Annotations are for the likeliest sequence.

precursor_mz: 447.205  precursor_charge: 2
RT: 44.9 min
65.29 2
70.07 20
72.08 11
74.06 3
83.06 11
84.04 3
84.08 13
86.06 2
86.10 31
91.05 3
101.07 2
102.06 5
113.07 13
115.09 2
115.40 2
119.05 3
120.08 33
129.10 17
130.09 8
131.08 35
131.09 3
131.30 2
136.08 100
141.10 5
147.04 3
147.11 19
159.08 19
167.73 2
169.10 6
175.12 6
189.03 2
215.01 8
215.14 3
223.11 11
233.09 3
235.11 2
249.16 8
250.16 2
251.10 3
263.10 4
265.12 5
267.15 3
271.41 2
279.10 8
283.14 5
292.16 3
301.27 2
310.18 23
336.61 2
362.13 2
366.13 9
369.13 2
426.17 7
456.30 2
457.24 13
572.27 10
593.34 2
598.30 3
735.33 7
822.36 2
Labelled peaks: y1 147.11, y2 310.18, y3 457.24, y4 572.27, y5 735.33, y6 822.36, b2 159.08, y1-H2O 129.10, y1-NH3 130.09, y2-H2O 292.16, a2 131.08, int. SY-CO 223.11, int. SY-H2O 233.09, int. DF-CO 235.11, int. SY 251.10, int. DF 263.10, int. YD 279.10, int. SYD 366.13, int. YDF 426.17, imm K-NH3 84.08, imm F 120.08, imm Y 136.08
Peptide call: ASYDFYK
Confidence: 99%
Mods: none; Chemical formula: C43H56N8O13; Share of listed intensity explained: 65%; Bonds covered: 6 of 6; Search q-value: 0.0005

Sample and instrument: Digestion protease: trypsin. Acquired with HCD fragmentation.